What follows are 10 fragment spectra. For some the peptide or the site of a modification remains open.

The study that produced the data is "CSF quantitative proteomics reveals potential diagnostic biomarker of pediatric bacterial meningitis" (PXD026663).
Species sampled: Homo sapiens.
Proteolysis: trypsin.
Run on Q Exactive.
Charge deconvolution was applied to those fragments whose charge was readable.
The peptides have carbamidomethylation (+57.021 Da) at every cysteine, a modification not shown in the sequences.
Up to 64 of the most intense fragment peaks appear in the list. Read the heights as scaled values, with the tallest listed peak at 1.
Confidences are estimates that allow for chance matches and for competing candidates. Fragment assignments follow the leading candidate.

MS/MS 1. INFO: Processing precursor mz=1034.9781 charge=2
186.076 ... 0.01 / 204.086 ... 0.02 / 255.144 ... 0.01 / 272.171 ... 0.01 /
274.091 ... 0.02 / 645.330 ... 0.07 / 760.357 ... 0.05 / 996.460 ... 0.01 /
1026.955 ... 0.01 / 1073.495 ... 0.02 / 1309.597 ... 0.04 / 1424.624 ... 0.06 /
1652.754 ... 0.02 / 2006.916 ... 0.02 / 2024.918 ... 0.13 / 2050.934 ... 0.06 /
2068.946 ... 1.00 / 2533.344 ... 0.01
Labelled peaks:
ion	m/z
y2+ +PR	272.171
y6+	645.330
y7+ +D	760.357
y10+ +PTD	1073.495
y15+	1652.754
b9+	996.460
b12+ +PTD	1309.597
b13+ +D	1424.624
y2-NH3+	255.144
precursor+	2068.946
Candidates, best first:
  TVSEALLMEPTDDGNTTPR and a sodium ion in place of a proton (+21.982 Da), position not fixed by the fragments [40%]
  something else [60%]

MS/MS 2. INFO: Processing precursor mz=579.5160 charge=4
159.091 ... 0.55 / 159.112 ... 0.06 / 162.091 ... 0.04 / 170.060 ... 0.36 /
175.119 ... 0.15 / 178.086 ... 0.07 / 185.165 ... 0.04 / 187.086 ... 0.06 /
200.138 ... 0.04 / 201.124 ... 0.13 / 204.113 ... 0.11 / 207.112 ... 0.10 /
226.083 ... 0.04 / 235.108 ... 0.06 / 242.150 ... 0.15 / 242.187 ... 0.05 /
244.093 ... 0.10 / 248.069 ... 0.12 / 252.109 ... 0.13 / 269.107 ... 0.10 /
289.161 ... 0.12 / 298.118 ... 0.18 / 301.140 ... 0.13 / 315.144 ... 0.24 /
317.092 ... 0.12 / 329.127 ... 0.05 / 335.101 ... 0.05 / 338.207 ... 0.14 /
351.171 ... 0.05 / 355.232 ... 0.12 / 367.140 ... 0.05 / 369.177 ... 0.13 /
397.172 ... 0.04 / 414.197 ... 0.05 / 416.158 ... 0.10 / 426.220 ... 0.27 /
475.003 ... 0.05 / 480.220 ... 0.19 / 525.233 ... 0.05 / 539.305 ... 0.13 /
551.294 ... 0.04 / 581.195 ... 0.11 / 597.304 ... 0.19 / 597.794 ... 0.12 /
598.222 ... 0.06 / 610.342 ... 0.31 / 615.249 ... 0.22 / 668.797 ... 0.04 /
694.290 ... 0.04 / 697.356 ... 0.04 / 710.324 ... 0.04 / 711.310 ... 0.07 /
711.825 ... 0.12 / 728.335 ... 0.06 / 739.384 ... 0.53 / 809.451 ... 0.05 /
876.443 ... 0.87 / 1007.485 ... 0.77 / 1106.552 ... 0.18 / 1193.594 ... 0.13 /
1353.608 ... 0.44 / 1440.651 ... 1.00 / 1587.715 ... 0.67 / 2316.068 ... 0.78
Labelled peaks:
ion	m/z
y1+ +R	175.119
y2+ +N	289.161
y3+ +H	426.220
y4+ +L	539.305
y5+ +A	610.342
y6+ +E	739.384
y7+ +H	876.443
y8+ +M	1007.485
y9+ +V	1106.552
y10+ +S	1193.594
y11+ +C	1353.608
y12+ +S	1440.651
y13+ +F	1587.715
y18+++	710.324
b2+ +WQ	315.144
b5+ +QGN[+0.9840]	615.249
b6+ +I	728.335
y11-NH3++	668.797
y12-H2O++	711.825
b2-NH3+	298.118
b5-NH3+	598.222
b6-NH3+	711.310
int FS-CO	207.112
int FS	235.108
int SC	248.069
int HN	252.109
int MH	269.107
int SCS-H2O	317.092
int SCS	335.101
int QGN[+0.9840]I	414.197
Imm-W	159.091
Candidates, best first:
  WQQGN[+0.9840]IFSCSVMHEALHNR [60%]
  WQQ[+0.9840]GNIFSCSVMHEALHNR [35%]
From protein: Immunoglobulin heavy constant gamma 3 (IGHG3, P01860)
Position in protein: 347-365

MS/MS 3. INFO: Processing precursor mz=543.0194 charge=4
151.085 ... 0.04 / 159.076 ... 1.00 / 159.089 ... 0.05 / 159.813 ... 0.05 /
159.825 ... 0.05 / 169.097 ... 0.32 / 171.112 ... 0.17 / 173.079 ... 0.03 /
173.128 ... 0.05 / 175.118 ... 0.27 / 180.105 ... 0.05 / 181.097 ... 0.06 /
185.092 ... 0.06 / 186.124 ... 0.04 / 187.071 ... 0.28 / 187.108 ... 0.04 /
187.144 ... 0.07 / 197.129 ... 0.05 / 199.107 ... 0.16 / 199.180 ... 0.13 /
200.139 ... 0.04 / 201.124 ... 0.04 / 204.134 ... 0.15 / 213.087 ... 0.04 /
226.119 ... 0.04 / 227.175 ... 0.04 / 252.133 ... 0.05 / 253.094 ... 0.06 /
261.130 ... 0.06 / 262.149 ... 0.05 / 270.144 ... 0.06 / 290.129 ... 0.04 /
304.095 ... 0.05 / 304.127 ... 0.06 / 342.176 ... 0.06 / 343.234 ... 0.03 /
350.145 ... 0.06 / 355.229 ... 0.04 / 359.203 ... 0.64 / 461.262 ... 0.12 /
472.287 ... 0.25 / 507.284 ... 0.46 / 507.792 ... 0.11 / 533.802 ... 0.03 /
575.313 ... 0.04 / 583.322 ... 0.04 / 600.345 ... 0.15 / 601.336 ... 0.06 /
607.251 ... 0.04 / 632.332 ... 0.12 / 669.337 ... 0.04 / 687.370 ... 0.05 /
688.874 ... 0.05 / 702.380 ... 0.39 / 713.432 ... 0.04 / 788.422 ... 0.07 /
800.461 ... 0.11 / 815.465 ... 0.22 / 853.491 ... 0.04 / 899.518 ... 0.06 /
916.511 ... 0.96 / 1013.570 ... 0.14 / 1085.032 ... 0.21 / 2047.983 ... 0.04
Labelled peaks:
ion	m/z
y1+ +R	175.118
y2+ +S	262.149
y3+ +P	359.203
y3++	180.105
y4+ +L	472.287
y5+ +Q	600.345
y6+ +L	713.432
y7+ +S	800.461
y10++ +LD[+21.9819]V	575.313
y11++ +N	632.332
y12++ +L	688.874
b2+ +DA	187.071
y3-NH3+	342.176
y5-NH3+	583.322
a2+	159.076
precursor++	1085.032
int PDH	350.145
Candidates, best first:
  DAPDHQELNLDVSLQLPSR with a sodium ion in place of a proton (+21.982 Da); the site is not settled [90%]
From protein: Complement C3 (C3, P01024)
Position in protein: 1285-1303

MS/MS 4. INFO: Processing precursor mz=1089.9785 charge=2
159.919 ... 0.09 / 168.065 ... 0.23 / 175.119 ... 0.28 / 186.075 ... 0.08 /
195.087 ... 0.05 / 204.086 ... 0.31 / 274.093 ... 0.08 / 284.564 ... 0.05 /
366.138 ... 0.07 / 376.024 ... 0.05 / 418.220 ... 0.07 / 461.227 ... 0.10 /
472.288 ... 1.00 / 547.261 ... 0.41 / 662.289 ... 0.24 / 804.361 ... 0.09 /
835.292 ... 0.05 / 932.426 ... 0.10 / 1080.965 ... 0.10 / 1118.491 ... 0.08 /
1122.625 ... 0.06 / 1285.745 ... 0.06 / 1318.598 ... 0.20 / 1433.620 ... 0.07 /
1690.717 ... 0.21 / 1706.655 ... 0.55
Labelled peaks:
ion	m/z
y1+ +R	175.119
y3+ +WG	418.220
y4+ +E	547.261
y5+ +N[+0.9840]	662.289
y7+ +AA	804.361
y8+ +Q	932.426
y10+ +AD	1118.491
y12+ +SL	1318.598
y13+ +D	1433.620
y16+ +GAE	1690.717
precursor-H2O++	1080.965
Candidates, best first:
  FFGHGAEDSLADQAAN[+0.9840]EWGR [99%]
PTMs: deamidation on N16
Theoretical neutral mass: 2177.9403 Da
Backbone bonds with an ion: 10 of 19
From protein: Serum amyloid A-1 protein (SAA1, P0DJI8)
Position in protein: 86-105

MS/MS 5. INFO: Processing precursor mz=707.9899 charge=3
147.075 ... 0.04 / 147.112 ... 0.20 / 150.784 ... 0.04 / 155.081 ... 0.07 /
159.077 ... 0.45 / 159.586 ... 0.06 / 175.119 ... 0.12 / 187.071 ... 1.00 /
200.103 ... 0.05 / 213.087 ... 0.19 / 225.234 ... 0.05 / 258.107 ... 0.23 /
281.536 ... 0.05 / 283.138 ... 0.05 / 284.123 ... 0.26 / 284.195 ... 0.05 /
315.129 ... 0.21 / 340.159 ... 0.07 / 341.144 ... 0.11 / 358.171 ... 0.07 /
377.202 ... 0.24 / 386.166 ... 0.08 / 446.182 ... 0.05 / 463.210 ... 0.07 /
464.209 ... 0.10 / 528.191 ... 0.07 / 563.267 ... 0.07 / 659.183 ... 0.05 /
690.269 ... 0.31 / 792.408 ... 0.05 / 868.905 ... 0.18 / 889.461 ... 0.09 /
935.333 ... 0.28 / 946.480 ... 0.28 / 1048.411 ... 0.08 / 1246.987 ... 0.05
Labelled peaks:
ion	m/z
y1+ +K	147.112
y3+ +TE	377.202
y5+ +AD	563.267
y7+ +TK	792.408
y8+ +P	889.461
y9+ +G	946.480
y16++	868.905
b2+ +GE	187.071
b3+ +A	258.107
b4+ +G	315.129
b5+ +A	386.166
b10+	935.333
b11+ +I	1048.411
a2+	159.077
a5+	358.171
int PG	155.081
int AGA	200.103
int QGP	283.138
Candidates, best first:
  GEAGAPGEEDIQGPTKADTEK and a sodium ion in place of a proton (+21.982 Da), position not fixed by the fragments [90%]
From protein: Secretogranin-1 (CHGB, P05060)
Position in protein: 102-122

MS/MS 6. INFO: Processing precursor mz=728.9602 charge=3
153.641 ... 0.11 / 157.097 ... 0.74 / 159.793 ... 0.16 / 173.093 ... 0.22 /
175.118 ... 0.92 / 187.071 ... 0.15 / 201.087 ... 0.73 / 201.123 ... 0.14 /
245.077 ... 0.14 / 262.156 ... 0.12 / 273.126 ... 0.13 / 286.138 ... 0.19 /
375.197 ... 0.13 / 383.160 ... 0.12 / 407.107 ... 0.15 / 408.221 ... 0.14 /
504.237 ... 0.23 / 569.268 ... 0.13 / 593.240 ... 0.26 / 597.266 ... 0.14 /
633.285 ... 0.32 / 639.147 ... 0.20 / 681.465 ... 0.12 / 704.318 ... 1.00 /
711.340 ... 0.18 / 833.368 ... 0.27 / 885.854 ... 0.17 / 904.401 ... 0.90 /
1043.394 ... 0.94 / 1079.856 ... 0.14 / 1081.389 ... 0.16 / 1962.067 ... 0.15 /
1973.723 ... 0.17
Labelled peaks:
ion	m/z
y1+ +R	175.118
y3+ +AE	375.197
y4+ +E	504.237
y5+ +E	633.285
y6+ +A	704.318
y7+ +E	833.368
y8+ +A	904.401
y16++	885.854
y19++ +GEE	1043.394
b2+ +VG	157.097
b3+ +E	286.138
b10+	1081.389
int EA-CO	173.093
int GE	187.071
int EA	201.087
Candidates, best first:
  VGEEDEEAAEAEAEAEEAER plus a sodium ion in place of a proton (+21.982 Da), site not determined [90%]
From protein: Neurosecretory protein VGF (VGF, O15240)
Position in protein: 378-397

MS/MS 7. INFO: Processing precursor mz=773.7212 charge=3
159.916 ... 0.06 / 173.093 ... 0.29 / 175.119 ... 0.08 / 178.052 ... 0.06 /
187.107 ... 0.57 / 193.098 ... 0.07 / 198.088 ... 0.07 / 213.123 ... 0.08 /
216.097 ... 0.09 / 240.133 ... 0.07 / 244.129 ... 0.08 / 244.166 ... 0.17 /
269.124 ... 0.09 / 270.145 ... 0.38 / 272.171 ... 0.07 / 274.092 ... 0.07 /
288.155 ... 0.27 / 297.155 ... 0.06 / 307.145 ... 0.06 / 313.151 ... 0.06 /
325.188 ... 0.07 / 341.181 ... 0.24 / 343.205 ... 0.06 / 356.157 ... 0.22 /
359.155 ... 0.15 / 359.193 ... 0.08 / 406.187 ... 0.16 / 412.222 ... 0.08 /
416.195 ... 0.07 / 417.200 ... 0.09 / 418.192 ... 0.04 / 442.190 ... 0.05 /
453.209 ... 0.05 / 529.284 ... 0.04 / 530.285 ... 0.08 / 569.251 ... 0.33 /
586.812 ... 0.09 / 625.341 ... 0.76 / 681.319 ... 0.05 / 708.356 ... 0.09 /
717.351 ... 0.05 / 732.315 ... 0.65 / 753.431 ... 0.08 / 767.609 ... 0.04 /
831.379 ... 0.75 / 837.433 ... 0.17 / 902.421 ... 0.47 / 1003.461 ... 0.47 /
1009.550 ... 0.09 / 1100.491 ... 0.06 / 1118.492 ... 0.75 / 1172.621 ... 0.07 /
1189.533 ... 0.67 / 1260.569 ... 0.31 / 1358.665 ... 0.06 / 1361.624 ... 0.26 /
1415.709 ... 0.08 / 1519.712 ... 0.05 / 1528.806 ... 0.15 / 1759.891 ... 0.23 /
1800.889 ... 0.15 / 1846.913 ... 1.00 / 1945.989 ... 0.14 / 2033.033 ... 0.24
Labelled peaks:
ion	m/z
y1+ +R	175.119
y2+ +P	272.171
y3+ +A	343.205
y6+ +PGQ	625.341
y7+ +K	753.431
y9+ +QQ	1009.550
y10+ +Y	1172.621
y10++	586.812
y15+	1759.891
y16+ +S	1846.913
y17+ +V	1945.989
y18+ +S	2033.033
b3-H2O+	269.124
b4-H2O+	356.157
int QAP	297.155
Candidates, best first:
  ASQSVSSNLAW[+15.9949]YQQKPGQAPR [70%]
  something else [30%]

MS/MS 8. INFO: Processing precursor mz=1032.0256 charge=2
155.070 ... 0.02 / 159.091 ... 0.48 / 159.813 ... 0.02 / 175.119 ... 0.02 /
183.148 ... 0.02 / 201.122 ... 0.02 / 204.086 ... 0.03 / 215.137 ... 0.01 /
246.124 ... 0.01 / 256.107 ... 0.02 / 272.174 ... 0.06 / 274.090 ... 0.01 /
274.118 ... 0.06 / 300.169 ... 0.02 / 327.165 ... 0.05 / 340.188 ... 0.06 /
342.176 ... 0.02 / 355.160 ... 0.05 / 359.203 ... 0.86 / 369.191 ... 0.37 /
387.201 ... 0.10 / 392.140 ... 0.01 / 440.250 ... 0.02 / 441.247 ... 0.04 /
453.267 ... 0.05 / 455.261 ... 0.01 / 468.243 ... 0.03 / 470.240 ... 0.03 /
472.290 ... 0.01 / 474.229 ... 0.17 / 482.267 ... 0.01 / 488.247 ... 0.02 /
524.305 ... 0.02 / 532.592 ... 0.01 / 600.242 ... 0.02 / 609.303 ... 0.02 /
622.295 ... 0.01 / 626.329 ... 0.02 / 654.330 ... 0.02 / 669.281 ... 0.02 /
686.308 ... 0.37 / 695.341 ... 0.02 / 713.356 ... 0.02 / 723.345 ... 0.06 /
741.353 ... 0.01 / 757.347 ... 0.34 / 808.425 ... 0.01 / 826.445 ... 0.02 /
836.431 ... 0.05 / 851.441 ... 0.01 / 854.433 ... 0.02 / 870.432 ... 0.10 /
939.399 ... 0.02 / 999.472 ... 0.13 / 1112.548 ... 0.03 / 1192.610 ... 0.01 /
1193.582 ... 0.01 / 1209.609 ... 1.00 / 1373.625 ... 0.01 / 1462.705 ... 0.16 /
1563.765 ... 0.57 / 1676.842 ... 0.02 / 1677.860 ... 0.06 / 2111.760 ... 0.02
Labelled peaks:
ion	m/z
y1+ +R	175.119
y3+ +PS	359.203
y4+ +D	474.229
y6+ +PD	686.308
y7+ +A	757.347
y8+ +I	870.432
y9+ +E	999.472
y10+ +I	1112.548
y11+ +P	1209.609
y14+ +N[-17.0265]GV	1462.705
y15+ +T	1563.765
y16+ +L	1676.842
b2+ +IS	201.122
b3+ +W	387.201
b8+	854.433
y3-NH3+	342.176
y6-NH3+	669.281
y14-NH3++	723.345
b3-H2O+	369.191
b8-H2O+	836.431
a8+	826.445
int LT	215.137
int SW-CO	246.124
int SW-H2O	256.107
int WL-CO	272.174
int SW	274.118
int WL	300.169
int PIE	340.188
int TN[-17.0265]GV	355.160
int PIEI	453.267
int SWLT	488.247
int PIEIA	524.305
Imm-W	159.091
Candidates, best first:
  ISWLTN[-17.0265]GVPIEIAPDDPSR [70%]
  something else [30%]

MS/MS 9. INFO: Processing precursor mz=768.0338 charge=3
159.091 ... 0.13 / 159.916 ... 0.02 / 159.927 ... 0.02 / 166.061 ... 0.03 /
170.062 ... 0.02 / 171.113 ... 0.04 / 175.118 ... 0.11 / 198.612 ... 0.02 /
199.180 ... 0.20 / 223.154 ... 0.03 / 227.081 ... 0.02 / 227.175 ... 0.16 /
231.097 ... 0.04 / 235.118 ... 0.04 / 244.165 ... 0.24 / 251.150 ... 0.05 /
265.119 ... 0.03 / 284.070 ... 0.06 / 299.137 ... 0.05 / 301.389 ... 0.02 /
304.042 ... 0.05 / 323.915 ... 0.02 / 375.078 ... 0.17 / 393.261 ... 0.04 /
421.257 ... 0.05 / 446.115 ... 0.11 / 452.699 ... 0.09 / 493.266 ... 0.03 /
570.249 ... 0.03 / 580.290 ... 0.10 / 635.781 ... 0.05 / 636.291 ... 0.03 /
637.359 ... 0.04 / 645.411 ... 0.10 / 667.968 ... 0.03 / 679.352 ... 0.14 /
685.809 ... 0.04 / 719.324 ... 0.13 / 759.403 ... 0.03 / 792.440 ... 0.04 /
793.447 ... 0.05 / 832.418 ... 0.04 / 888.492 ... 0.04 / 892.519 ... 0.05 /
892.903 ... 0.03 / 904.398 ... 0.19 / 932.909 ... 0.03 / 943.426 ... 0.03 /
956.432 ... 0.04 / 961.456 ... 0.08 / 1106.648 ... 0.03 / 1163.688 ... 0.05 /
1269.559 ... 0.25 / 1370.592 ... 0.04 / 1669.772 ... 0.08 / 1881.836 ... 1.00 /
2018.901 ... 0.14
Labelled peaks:
ion	m/z
y1+ +R	175.118
y5+	645.411
y7+ +QD	888.492
y14+	1669.772
y15++ +D	892.903
y16+ +P	1881.836
y17+ +H	2018.901
b2+ +AV	171.113
b4+ +IH	421.257
y8-H2O++	493.266
y16-NH3++	932.909
a4+	393.261
Candidates, best first:
  AVIHPDYDAASHDQDIMLLR and a sodium ion in place of a proton (+21.982 Da), position not fixed by the fragments [40%]
  something else [60%]

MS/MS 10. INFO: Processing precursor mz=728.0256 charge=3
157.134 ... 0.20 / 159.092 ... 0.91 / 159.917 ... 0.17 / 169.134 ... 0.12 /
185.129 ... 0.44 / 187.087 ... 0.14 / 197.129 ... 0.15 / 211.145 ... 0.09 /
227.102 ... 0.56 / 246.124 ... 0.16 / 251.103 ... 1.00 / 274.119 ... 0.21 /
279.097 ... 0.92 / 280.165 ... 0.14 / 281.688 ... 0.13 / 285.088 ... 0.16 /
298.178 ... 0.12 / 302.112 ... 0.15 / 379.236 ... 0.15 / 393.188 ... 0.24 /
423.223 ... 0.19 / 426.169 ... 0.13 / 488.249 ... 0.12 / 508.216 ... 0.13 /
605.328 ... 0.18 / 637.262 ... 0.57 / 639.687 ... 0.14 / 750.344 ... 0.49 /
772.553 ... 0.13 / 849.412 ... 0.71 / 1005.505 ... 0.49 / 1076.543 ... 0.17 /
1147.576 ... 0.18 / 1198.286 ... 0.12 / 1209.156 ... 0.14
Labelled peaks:
ion	m/z
y2+ +W[+31.9898]R	393.188
y3+ +D	508.216
y4+ +E	637.262
y5+ +I	750.344
y6+ +V	849.412
y8+ +GV	1005.505
y9+ +A	1076.543
y10+ +A	1147.576
b2+ +AL	185.129
b6+	605.328
b5-H2O+	488.249
a2+	157.134
int SY	251.103
Imm-W	159.092
Candidates, best first:
  ALASYVAACQAAGVVIEDW[+31.9898]R [90%]
PTMs: dioxidation on W19
Theoretical neutral mass: 2181.0525 Da
Backbone bonds with an ion: 10 of 19
From protein: IgGFc-binding protein (FCGBP, Q9Y6R7)